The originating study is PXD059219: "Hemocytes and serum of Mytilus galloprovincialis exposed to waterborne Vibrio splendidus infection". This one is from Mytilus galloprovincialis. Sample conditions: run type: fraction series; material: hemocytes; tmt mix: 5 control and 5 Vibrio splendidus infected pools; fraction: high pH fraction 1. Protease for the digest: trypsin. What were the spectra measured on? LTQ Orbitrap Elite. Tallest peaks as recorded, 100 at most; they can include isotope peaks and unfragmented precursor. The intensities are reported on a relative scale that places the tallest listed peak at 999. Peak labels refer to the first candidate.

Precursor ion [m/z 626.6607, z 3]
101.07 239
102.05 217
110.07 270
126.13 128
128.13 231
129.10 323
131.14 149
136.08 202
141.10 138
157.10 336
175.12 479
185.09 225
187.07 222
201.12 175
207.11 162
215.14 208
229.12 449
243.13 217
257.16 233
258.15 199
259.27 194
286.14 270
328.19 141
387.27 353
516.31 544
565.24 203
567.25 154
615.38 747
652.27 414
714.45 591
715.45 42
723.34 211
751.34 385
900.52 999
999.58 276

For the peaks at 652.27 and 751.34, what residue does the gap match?
Observed 99.07, residue mass 99.07, matched to valine (V).

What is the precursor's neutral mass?
1876.960 Da, which is the difference m/z − 1.00728 multiplied by 3.

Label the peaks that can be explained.
175.12 y1 +R, 387.27 y3 +IV, 516.31 y4 +E, 615.38 y5 +V, 714.45 y6 +V, 900.52 y8 +GE, 999.58 y9 +V, 185.09 b2 +SP, 652.27 b6, 751.34 b7 +V, 257.16 y2-NH3, 157.10 a2, 723.34 a7, 187.07 int(GE), 201.12 int(EV-CO), 215.14 int(EI-CO), 229.12 int(EV), 243.13 int(EI), 286.14 int(VGE), 328.19 int(EVV), 565.24 int(PSEHN), 101.07 imm(Q), 102.05 imm(E), 110.07 imm(H), 715.45 y6 iso1

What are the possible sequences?
1. SPSEHNVQVGEVVEIVR - confident

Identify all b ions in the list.
b2, b6 and b7.

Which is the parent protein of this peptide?
F-BAR domain-containing protein (MGAL_10B010343, A0A8B6HS40), residues 220 to 236.

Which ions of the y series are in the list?
y1, y3, y4, y5, y6, y8 and y9.